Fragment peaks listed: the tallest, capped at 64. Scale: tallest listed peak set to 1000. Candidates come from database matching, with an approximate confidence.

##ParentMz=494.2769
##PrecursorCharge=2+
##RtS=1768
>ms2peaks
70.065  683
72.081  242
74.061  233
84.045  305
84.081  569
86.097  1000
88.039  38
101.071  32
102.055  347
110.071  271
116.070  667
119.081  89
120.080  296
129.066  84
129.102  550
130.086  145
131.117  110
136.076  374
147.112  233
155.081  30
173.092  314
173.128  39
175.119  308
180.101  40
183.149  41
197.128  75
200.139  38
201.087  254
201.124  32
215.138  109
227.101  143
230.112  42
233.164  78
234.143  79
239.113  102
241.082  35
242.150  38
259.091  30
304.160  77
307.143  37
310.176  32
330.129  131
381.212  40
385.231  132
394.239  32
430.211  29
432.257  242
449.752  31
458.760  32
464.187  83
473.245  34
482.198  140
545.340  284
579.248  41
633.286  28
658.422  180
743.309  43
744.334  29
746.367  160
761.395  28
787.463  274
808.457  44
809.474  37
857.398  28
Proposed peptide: AEELLKER, 99%
Chemical formula: C42H74N12O15; Theoretical neutral mass: 986.5397 Da; Intensity explained: 44%; Bonds covered: 7 of 7; Organism: Mytilus edulis; Precursor neutral mass: 986.539 Da; Order taken from the database: none
Fragment ions: 84.045 Imm-E-H2O, 84.081 Imm-K-NH3, 86.097 Imm-L/I, 102.055 Imm-E, 173.092 a_2, 175.119 y_1, 201.087 b_2, 304.160 y_2, 330.129 b_3, 385.231 y_6-H2O++, 394.239 y_6++, 432.257 y_3, 449.752 y_7-H2O++, 458.760 y_7++, 545.340 y_4, 658.422 y_5, 787.463 y_6

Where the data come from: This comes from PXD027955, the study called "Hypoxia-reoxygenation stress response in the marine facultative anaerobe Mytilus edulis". Species: Mytilus edulis. Experimental condition: material: digestive gland mitochondria; extract: phosphoprotein enrichment; treatment: normoxic control. The protease used was trypsin. Instrument = Q Exactive.